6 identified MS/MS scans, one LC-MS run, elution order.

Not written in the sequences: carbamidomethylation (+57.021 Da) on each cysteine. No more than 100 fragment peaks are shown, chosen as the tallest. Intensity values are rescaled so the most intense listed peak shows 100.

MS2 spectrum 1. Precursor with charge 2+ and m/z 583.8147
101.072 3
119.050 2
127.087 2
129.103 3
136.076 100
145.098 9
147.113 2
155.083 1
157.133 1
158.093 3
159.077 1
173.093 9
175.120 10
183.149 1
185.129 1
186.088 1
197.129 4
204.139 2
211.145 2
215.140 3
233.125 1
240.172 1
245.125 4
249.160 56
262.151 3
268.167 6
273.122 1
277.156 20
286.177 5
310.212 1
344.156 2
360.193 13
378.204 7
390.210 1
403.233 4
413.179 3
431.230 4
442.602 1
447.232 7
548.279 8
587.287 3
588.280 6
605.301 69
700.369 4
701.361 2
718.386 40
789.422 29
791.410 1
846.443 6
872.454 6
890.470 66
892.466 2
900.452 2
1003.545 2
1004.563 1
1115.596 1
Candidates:
  YLTALGTGQSR, 99%
Protein: Lipoprotein LPP20-like domain-containing protein (FUT82_13785, A0A0B7GUR4)
Ions assigned: [(101.072, "imm Q"), (136.076, "imm Y"), (145.098, "internal TA-CO"), (155.083, "internal TA-H2O"), (157.133, "internal AL-CO"), (158.093, "y1-NH3"), (159.077, "internal GT"), (173.093, "internal TA"), (175.120, "y1"), (185.129, "internal AL"), (186.088, "internal GQ"), (197.129, "internal LT-H2O"), (215.140, "internal LT"), (245.125, "y2-NH3"), (249.160, "a2"), (262.151, "y2"), (268.167, "internal LTA-H2O"), (273.122, "internal GQS"), (277.156, "b2"), (286.177, "internal LTA"), (344.156, "internal GTGQ"), (360.193, "b3-H2O"), (378.204, "b3"), (390.210, "y3"), (431.230, "b4-H2O"), (447.232, "y4"), (548.279, "y5"), (587.287, "y6-H2O"), (588.280, "y6-NH3"), (605.301, "y6"), (700.369, "y7-H2O"), (701.361, "y7-NH3"), (718.386, "y7"), (789.422, "y8"), (872.454, "y9-H2O"), (890.470, "y9"), (1003.545, "y10")]

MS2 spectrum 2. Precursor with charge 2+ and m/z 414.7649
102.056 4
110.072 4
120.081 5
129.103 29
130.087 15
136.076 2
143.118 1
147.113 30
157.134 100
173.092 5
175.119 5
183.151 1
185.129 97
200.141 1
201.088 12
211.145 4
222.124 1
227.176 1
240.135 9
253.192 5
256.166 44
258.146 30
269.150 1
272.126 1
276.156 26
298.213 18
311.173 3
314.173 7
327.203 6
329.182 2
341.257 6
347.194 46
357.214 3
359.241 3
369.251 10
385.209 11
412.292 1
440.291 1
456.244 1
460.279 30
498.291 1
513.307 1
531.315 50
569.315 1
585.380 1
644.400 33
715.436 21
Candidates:
  LAIALAEK, 99%
Protein: Phospho-sugar mutase (pgcA, A0A0B7H150)
Ions assigned: [(102.056, "imm E"), (129.103, "y1-H2O"), (130.087, "y1-NH3"), (147.113, "y1"), (157.134, "a2"), (173.092, "internal AE-CO"), (185.129, "b2"), (201.088, "internal AE"), (256.166, "internal AIA"), (258.146, "y2-H2O"), (276.156, "y2"), (298.213, "b3"), (314.173, "internal LAE"), (329.182, "y3-H2O"), (341.257, "a4"), (347.194, "y3"), (369.251, "b4"), (385.209, "internal ALAE"), (460.279, "y4"), (513.307, "y5-H2O"), (531.315, "y5"), (644.400, "y6"), (715.436, "y7")]

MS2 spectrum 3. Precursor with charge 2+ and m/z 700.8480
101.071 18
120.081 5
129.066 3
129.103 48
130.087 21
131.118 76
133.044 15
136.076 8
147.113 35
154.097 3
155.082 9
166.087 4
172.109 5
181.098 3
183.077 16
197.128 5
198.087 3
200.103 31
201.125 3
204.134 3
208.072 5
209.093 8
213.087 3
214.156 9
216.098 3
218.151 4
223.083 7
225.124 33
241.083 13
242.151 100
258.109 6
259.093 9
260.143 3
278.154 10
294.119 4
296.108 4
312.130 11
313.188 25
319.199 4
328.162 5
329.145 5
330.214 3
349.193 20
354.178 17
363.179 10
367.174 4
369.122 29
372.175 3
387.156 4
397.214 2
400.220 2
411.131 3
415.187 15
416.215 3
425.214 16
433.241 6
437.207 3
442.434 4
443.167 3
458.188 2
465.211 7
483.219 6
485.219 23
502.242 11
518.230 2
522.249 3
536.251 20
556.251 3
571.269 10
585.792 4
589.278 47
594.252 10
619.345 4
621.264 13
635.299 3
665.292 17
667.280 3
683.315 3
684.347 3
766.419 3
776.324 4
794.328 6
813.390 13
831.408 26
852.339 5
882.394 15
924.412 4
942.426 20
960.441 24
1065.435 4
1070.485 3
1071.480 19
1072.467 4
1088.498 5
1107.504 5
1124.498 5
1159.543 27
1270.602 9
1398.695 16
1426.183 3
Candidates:
  IQAQEELSH(+15.99)AMK, 85%
  IQAQEELSHAM(+15.99)K, 10%
Positional isomers that this scan does not fully resolve.
Protein: Ferritin (ftnA, A0A0B7GY71)
Ions assigned, assuming the first: [(101.071, "imm Q"), (129.103, "y1-H2O"), (130.087, "y1-NH3"), (147.113, "y1"), (172.109, "internal QA-CO"), (200.103, "internal QA"), (201.125, "internal LS"), (214.156, "a2"), (225.124, "b2-NH3"), (241.083, "internal EE-H2O"), (242.151, "b2"), (258.109, "internal QE"), (259.093, "internal EE"), (260.143, "y2-H2O"), (278.154, "y2"), (294.119, "internal SH(+15.99)A-H2O"), (312.130, "internal SH(+15.99)A"), (313.188, "b3"), (328.162, "internal QAQ"), (329.145, "internal AQE"), (349.193, "y3"), (354.178, "internal LSH(+15.99)"), (372.175, "internal EEL"), (425.214, "internal LSH(+15.99)A"), (458.188, "internal AQEE"), (483.219, "internal ELSH(+15.99)"), (485.219, "y4-NH3"), (502.242, "y4"), (571.269, "y5-H2O"), (589.278, "y5"), (635.299, "y11-H2O 2+"), (684.347, "y6-H2O"), (813.390, "y7-H2O"), (831.408, "y7"), (960.441, "y8"), (1071.480, "y9-NH3"), (1088.498, "y9"), (1159.543, "y10")]

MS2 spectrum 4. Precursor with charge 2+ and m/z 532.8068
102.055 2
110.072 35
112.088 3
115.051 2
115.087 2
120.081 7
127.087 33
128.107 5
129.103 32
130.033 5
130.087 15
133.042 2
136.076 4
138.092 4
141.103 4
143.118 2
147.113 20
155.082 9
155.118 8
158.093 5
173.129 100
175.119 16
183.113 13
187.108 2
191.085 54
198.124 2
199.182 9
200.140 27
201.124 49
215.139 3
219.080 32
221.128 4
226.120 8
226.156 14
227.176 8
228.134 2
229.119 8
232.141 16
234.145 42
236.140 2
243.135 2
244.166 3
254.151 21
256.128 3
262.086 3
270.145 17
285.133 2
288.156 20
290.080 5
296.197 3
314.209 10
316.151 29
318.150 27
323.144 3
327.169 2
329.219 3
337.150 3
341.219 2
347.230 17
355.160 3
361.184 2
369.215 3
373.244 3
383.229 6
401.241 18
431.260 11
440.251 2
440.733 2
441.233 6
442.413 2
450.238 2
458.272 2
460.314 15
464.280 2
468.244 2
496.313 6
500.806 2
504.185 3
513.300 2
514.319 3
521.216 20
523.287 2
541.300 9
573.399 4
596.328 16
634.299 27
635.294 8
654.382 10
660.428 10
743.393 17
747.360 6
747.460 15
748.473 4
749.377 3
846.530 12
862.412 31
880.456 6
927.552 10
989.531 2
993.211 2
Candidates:
  M(+15.99)AVSSILLSK, 99%
Protein: Aldehyde-alcohol dehydrogenase (adhE, A0A0B7H3C5)
Ions assigned: [(129.103, "y1-H2O"), (130.087, "y1-NH3"), (147.113, "y1"), (155.082, "b2-CH4SO"), (191.085, "a2"), (219.080, "b2"), (234.145, "y2"), (254.151, "b3-CH4SO"), (270.145, "internal SSI-H2O"), (288.156, "internal SSI"), (296.197, "internal SIL-H2O"), (314.209, "internal SIL"), (318.150, "b3"), (329.219, "y3-H2O"), (347.230, "y3"), (401.241, "internal SSIL"), (460.314, "y4"), (500.806, "prec-CH4SO 2+"), (541.300, "b6-CH4SO"), (573.399, "y5"), (654.382, "b7-CH4SO"), (660.428, "y6"), (747.460, "y7"), (846.530, "y8")]
Probable co-eluting peptide: NLLESGVHFGHQVR (3+), giving y1 175.119, b2 228.134, b3 341.219, y5 596.328, y6 743.393, y7 880.456

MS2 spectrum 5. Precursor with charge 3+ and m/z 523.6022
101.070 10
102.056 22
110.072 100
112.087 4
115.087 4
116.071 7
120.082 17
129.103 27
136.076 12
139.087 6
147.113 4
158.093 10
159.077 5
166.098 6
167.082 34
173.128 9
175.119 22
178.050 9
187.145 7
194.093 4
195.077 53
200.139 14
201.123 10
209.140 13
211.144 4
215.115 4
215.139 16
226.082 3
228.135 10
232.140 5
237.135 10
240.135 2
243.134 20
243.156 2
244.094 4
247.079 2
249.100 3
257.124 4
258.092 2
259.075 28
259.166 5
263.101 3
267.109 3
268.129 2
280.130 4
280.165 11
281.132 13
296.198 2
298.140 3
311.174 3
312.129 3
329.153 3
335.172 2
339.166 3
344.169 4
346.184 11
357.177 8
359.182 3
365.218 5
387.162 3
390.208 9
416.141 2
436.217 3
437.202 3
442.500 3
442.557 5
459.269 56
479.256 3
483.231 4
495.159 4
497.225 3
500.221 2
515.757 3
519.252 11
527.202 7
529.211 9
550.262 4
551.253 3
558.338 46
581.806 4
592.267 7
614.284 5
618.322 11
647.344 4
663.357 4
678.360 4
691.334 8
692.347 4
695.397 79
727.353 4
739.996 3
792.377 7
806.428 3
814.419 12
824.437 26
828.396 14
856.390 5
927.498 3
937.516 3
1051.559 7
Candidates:
  QM(+15.99)LENLEHVLNGR, 99%
Protein: FprA family A-type flavoprotein (FUT82_13570, A0A0B7GWN0)
Ions assigned: [(101.070, "a1"), (102.056, "imm E"), (110.072, "imm H"), (112.087, "imm R-NH3"), (158.093, "y1-NH3"), (175.119, "y1"), (200.139, "internal NL-CO"), (209.140, "internal HV-CO"), (215.115, "y2-NH3"), (215.139, "internal LE-CO"), (226.082, "internal EN-H2O"), (228.135, "internal NL"), (232.140, "y2"), (237.135, "internal HV"), (243.134, "internal LE"), (244.094, "internal EN"), (249.100, "internal EH-H2O"), (258.092, "b2-H2O"), (259.075, "b2-NH3"), (267.109, "internal EH"), (329.153, "y3-NH3"), (339.166, "internal LEN-H2O"), (346.184, "y3"), (357.177, "internal LEN"), (459.269, "y4"), (497.225, "b8-H2O 2+"), (500.221, "b4-H2O"), (558.338, "y5"), (581.806, "y10-H2O 2+"), (647.344, "y11 2+"), (678.360, "y6-NH3"), (695.397, "y6"), (727.353, "b6-H2O"), (806.428, "y7-H2O"), (824.437, "y7"), (856.390, "b7-H2O"), (937.516, "y8"), (1051.559, "y9")]

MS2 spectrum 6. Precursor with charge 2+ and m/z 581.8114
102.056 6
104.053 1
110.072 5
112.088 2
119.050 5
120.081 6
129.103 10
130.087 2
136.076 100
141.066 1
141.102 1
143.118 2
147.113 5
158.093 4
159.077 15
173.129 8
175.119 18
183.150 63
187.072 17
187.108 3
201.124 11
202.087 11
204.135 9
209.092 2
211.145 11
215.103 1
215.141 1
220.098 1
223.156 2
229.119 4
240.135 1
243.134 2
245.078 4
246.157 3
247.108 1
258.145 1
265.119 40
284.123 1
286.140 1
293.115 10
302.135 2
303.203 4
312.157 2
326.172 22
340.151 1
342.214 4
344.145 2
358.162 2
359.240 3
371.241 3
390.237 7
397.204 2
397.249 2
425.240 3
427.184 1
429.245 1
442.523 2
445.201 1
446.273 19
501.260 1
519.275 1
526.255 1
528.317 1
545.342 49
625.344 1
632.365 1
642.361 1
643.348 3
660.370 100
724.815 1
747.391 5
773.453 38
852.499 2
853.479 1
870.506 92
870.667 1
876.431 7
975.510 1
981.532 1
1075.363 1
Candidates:
  YEPIDVSLAR, 99%
Protein: Peptide chain release factor 3 (prfC, A0A0B7GX67)
Ions assigned: [(102.056, "imm E"), (112.088, "imm R-NH3"), (136.076, "imm Y"), (158.093, "y1-NH3"), (173.129, "internal SL-CO"), (175.119, "y1"), (183.150, "internal PI-CO"), (187.108, "internal VS"), (201.124, "internal SL"), (211.145, "internal PI"), (215.103, "internal DV"), (229.119, "internal ID"), (246.157, "y2"), (265.119, "a2"), (284.123, "internal DVS-H2O"), (293.115, "b2"), (302.135, "internal DVS"), (326.172, "internal PID"), (342.214, "y3-NH3"), (359.240, "y3"), (425.240, "internal PIDV"), (429.245, "y4-NH3"), (446.273, "y4"), (528.317, "y5-NH3"), (545.342, "y5"), (642.361, "y6-H2O"), (643.348, "y6-NH3"), (660.370, "y6"), (773.453, "y7"), (852.499, "y8-H2O"), (853.479, "y8-NH3"), (870.506, "y8"), (981.532, "y9-H2O")]
Probable co-eluting peptide: DAVEDLESVGK (2+), giving y1 147.113, b2 187.072, y2 204.135, b3 286.140, y3 303.203, y4 390.237, y5 519.275, y6 632.365, y7 747.391, y8 876.431

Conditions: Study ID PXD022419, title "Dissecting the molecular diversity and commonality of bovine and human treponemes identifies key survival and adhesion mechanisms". The sample was digested using trypsin. Acquisition instrument: Q Exactive.